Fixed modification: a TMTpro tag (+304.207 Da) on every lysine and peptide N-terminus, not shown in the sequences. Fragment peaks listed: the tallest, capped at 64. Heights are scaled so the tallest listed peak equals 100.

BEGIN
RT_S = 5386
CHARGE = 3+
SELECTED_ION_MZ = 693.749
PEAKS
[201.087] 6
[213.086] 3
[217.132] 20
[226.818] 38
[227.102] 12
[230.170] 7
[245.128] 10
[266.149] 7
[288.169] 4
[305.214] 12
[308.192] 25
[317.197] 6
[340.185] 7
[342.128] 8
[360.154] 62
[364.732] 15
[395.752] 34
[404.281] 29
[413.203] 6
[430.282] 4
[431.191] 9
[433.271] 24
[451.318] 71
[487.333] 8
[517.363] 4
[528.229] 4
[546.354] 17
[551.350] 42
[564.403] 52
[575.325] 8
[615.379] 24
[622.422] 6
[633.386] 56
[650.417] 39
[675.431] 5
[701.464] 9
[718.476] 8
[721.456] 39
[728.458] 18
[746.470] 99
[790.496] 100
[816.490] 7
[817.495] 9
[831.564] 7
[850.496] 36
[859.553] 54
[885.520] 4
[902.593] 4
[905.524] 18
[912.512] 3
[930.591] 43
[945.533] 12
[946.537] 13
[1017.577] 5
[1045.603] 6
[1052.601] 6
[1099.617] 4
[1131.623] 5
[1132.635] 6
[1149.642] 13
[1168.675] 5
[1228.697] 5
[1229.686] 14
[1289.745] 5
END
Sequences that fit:
* QLSLLAPFDPELK	high
Matched intensity: 66%
Backbone bonds with an ion: 10 of 12
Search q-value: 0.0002
From protein: ADP-heptose:LPS heptosyltransferase II (rfaF, Q6MMW9)
Protein's organism: Bdellovibrio bacteriovorus
Measured neutral mass: 2078.225 Da
Residues the ladder does not order: P7-F8, P10-E11
Marked peaks: 213.09 [internal DP]; 217.13 [internal PF-CO]; 227.10 [internal PE]; 245.13 [internal PF]; 305.21 [whole tag]; 340.19 [internal PEL]; 342.13 [internal DPE]; 360.15 [internal PFD]; 395.75 [y4²⁺]; 431.19 [internal APFD]; 433.27 [b1]; 451.32 [y1]; 546.35 [b2]; 564.40 [y2]; 575.33 [y7²⁺]; 615.38 [b3-H2O]; 633.39 [b3]; 675.43 [y3-H2O]; 718.48 [a4]; 728.46 [b4-H2O]; 746.47 [b4]; 790.50 [y4]; 831.56 [a5]; 859.55 [b5]; 902.59 [a6]; 905.52 [y5]; 930.59 [b6]; 1131.62 [y7-H2O]; 1132.64 [y7-H2O 13C]; 1149.64 [y7]; 1289.75 [b9]

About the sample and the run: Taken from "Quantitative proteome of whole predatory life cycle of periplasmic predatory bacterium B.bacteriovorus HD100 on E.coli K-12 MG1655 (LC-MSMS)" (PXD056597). The sample comes from Bdellovibrio bacteriovorus HD100. Sample conditions: strain: HD100 and K-12 MG1655; material: cell pellet; genotype: wild type; medium: Ca/HEPES buffer. The digest was prepared with trypsin. The instrument in this experiment was Orbitrap Fusion Lumos.